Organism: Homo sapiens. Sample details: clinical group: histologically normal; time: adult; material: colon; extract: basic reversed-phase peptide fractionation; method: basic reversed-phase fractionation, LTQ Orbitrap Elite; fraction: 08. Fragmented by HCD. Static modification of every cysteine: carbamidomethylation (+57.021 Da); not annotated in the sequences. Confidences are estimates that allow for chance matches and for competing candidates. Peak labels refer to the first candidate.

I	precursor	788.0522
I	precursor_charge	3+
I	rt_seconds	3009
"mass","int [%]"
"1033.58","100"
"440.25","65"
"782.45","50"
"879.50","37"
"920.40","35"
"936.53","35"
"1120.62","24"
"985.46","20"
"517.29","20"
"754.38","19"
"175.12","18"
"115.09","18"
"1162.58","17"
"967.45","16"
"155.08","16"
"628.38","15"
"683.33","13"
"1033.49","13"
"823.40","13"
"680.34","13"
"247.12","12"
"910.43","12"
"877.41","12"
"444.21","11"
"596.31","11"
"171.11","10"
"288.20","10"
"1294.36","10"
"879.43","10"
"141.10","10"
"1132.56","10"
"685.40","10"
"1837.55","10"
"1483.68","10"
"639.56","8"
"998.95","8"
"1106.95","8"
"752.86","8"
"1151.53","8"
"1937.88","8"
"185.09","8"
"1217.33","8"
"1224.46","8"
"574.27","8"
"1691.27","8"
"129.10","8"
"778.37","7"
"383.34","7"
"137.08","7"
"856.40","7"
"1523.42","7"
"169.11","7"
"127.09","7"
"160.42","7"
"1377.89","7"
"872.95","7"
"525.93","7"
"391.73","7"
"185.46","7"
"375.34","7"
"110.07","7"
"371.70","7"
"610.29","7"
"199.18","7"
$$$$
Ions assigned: y1 +R at 175.12, y2 +L at 288.20, y6 at 628.38, y7 +G at 685.40, y8 +P at 782.45, y8++ at 391.73, y9 +P at 879.50, y9++ at 440.25, y10 +G at 936.53, y11 +P at 1033.58, y11++ at 517.29, y12 +S at 1120.62, b9 at 754.38, b12 +SSG at 985.46, y14-H2O++ at 680.34, y16-NH3++ at 752.86, b10-H2O at 823.40, b11-H2O at 910.43, b12-H2O at 967.45, a2 at 141.10, int(GP-CO) at 127.09, int(GP) at 155.08, int(GL) at 171.11, int(PS) at 185.09
Possible sequences:
1. APSGPSSGLSSGPCSPGPPGPVSGLR, very likely
Formula: C99H160N30O35S | Precursor error: -1.5 ppm | Share of listed intensity explained: 59% | Bonds covered: 11 of 25 | Source protein: Rho guanine nucleotide exchange factor 25 (ARHGEF25, Q86VW2) | Taxon: Homo sapiens | Observed mass: 2361.135 Da | Order not fixed by the main ion series: A1-L9, S10-G12, P13-C14, P21-G24